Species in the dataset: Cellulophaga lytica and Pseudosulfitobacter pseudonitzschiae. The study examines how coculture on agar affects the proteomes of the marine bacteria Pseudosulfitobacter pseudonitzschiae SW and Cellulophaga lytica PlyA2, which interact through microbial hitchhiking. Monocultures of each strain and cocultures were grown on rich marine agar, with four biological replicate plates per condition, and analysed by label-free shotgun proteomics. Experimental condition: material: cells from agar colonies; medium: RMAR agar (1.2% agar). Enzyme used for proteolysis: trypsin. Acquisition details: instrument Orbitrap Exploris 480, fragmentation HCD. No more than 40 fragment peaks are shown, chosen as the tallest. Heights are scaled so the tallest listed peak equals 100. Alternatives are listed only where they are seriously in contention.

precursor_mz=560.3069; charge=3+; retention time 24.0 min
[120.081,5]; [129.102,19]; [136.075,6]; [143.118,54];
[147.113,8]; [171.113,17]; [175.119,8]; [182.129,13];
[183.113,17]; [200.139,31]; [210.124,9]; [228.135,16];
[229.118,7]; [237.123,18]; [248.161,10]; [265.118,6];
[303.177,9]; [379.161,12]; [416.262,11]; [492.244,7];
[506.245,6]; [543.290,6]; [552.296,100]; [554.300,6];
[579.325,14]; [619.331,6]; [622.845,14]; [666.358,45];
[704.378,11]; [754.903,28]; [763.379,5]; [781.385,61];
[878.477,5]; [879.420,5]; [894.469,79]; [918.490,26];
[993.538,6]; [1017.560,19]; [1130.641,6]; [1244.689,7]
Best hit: AVTYNLVGNKIEETK - 0.99
Mods: none | Molecular formula: C74H123N19O25 | Precursor mass error: +3.0 ppm | Bond coverage: 10 of 14 | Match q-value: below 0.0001 | Source protein: Transglutaminase domain-containing protein (Celly_1991, F0RDQ2) | Position in protein: 108-122 | Order taken from the database: A1-V2, G8-K10
Peak labels: {"129.102": "y1-18", "136.075": "imm. Y", "143.118": "a2", "147.113": "y1", "171.113": "b2", "248.161": "y2", "379.161": "internal TYN", "492.244": "internal TYNL", "506.245": "y4", "554.300": "prec-18^3+", "619.331": "y5", "622.845": "y11^2+", "704.378": "y12^2+", "754.903": "y13^2+", "918.490": "y8", "1017.560": "y9", "1130.641": "y10", "1244.689": "y11"}
Apparently also in the isolation window: QVLDSYIQR [z=2] - y1 175.119, b2 228.135, y2 303.177, y3 416.262, y4 579.325, y5 666.358, y6 781.385, y7 894.469, y8 993.538